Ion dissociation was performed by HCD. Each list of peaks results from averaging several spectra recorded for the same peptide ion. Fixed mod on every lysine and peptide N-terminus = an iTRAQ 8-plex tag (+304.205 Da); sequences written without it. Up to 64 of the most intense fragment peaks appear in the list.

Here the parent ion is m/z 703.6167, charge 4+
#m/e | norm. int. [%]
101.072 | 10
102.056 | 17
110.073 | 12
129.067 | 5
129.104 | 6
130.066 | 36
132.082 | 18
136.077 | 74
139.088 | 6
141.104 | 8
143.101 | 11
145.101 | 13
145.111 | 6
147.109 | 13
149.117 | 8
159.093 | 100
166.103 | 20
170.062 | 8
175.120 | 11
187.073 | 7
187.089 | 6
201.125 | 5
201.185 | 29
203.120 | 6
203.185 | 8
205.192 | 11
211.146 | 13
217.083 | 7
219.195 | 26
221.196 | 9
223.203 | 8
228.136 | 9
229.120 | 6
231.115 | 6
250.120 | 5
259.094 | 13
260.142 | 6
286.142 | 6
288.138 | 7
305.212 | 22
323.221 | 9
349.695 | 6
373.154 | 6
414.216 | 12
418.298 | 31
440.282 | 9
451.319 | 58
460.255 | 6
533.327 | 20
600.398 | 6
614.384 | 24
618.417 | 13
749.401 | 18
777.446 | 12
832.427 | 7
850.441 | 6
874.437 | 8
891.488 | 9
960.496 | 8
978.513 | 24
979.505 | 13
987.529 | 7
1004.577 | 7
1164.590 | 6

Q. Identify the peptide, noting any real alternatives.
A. IDTDTQWATWEGVLNYYK
Conf.: 99%

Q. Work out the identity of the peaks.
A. imm Q 101.072, imm E 102.056, imm Y 136.077, imm W 159.093, EG internal 187.073, DT internal 217.083, LN internal 228.136, TW-CO internal 260.142, EGV internal 286.142, TW internal 288.138, whole tag 305.212, WEG internal 373.154, b1 418.298, y1 451.319, b2 533.327, y2 614.384, b4 749.401, y3 777.446, b5-H2O 832.427, b5 850.441, y4 891.488, b6-H2O 960.496, b6 978.513, b6 iso1 979.505, y5 1004.577, b7 1164.590

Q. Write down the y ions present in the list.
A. y1, y2, y3, y4 and y5.

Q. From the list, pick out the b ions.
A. b1, b2, b4, b5, b6 and b7.

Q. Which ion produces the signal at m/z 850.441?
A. m/z 850.441 = b5; the first 5 residues (IDTDT), charge 1+.

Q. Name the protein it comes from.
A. Fructose-bisphosphate aldolase class 2 (fbaA, P0AB71), residues 288 to 305.